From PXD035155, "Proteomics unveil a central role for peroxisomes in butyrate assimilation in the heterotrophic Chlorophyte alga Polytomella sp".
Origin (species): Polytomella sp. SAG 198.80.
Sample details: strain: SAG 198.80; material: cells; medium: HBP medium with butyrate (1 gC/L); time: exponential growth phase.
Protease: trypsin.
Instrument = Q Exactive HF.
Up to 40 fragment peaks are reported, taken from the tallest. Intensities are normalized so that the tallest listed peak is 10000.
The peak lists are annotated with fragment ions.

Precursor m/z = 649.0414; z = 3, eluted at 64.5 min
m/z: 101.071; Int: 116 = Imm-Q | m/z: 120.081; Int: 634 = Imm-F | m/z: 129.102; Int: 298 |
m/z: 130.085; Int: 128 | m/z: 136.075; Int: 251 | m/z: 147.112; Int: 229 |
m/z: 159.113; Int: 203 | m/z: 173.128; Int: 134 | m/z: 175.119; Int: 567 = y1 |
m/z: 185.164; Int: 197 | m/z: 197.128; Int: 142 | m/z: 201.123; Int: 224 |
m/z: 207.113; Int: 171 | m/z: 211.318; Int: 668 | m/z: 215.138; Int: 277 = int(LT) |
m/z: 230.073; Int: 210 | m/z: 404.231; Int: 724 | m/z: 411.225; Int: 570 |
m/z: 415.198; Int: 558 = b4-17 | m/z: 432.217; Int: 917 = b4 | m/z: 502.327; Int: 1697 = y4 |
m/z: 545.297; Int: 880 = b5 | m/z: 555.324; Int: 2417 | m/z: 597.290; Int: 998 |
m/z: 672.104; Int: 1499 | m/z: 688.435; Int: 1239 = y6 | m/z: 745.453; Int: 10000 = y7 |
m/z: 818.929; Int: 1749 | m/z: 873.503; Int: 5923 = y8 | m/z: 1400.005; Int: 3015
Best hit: IGNFLVELSVQGSVLLTR
Match confidence: 90%
Other possibilities: none in contention
Chemical formula: C88H149N23O26
Calculated monoisotopic mass: 1944.1044 Da
Precursor error: -1.0 ppm
Bonds covered: 7 of 17
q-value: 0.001
From protein: phosphoglycerate dehydrogenase (A6XGS4)
Location: 105-122
Neutral mass: 1944.102 Da